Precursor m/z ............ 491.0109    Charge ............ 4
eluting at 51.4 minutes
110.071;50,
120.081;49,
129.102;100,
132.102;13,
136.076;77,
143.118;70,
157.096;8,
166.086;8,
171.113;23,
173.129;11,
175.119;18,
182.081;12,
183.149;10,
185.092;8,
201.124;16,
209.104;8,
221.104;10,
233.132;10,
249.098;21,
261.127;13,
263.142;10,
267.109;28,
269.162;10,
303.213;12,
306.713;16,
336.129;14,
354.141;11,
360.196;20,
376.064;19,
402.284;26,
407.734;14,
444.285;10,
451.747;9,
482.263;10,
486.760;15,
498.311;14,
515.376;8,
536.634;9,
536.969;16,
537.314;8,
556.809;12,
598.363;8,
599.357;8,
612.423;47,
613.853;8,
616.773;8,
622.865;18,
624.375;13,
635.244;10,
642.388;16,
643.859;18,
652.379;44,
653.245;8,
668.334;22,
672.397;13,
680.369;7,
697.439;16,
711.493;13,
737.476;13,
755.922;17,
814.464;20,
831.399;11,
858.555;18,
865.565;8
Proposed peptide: EHSPSDLEAHFVPLVKR, probability 99%
PTMs: none; Formula: C88H137N25O26; Theoretical neutral mass: 1960.0167 Da; Error: -1.1 ppm; Matched intensity: 35%; Backbone bonds with an ion: 11 of 16; Protein: Serine/threonine-protein phosphatase 2A 65 kDa regulatory subunit A alpha isoform (PPP2R1A, P30153); Measured neutral mass: 1960.014 Da
Peaks accounted for: 110.071 imm(H), 120.081 imm(F), 175.119 y1, 249.098 b2-H2O, 267.109 b2, 303.213 y2, 306.713 y5++, 336.129 b3-H2O, 354.141 b3, 402.284 y3, 486.760 parent-NH3++++, 498.311 y8++, 536.634 y14+++, 536.969 y14+++ isotope, 612.423 y5, 616.773 b11-H2O++, 635.244 b6-H2O, 653.245 b6, 711.493 y6, 755.922 y13++, 858.555 y7

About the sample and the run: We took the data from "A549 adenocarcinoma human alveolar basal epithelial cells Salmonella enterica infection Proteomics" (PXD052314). The study covers Escherichia coli and Homo sapiens. There was no protease digestion in this experiment. Recorded with HCD fragmentation (instrument: Orbitrap Exploris 480).